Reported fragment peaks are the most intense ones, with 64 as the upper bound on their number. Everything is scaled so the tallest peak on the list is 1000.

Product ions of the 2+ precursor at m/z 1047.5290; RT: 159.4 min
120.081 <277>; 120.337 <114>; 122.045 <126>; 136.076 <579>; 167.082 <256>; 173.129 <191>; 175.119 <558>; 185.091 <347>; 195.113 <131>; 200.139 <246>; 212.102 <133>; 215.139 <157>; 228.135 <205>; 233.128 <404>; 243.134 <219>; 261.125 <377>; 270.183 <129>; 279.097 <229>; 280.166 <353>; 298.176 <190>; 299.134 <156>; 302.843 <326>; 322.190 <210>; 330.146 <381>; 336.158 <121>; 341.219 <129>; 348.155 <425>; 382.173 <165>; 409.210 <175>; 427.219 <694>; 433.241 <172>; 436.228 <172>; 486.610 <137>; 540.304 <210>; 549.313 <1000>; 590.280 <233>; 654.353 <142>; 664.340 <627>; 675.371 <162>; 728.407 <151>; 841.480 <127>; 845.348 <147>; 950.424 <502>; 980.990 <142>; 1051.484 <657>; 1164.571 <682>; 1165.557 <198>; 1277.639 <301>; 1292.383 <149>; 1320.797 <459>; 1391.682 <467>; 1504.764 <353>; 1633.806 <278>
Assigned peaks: 120.081: F immonium, 136.076: Y immonium, 167.082: internal PS-H2O, 175.119: y1, 185.091: internal PS, 200.139: internal LN-CO, 215.139: internal LT, 228.135: internal LN, 233.128: a2, 243.134: internal IE, 261.125: b2, 280.166: internal PSI-H2O, 298.176: internal PSI, 322.190: y2, 330.146: b3-H2O, 341.219: internal LNL, 348.155: b3, 427.219: internal PSIE, 436.228: y3, 540.304: internal PSIEL, 549.313: y4, 590.280: b5, 664.340: y5, 950.424: y8, 1051.484: y9, 1164.571: y10, 1277.639: y11, 1391.682: y12, 1504.764: y13, 1633.806: y14
Possible peptides:
- YPSIELNLLTGNDDINFR 0.99
Formula: C93H144N24O31; Monoisotopic mass: 2093.0429 Da; Matched intensity: 74%; Cleavages seen: 14 of 17; Protein: D-serine deaminase activator (LysR-family transcriptional regulator) (dsdC, B4EUC2); Order taken from the database: Y1-P2, G11-D13

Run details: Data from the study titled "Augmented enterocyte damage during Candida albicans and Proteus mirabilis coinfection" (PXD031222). The study covers Candida albicans and Proteus mirabilis HI4320. Conditions of this sample: strain: HI4320; medium: KBM cell culture medium; treatment: none (unconditioned medium); time: 5 h. Digestion of the proteins employed trypsin. These spectra were measured on Q Exactive HF.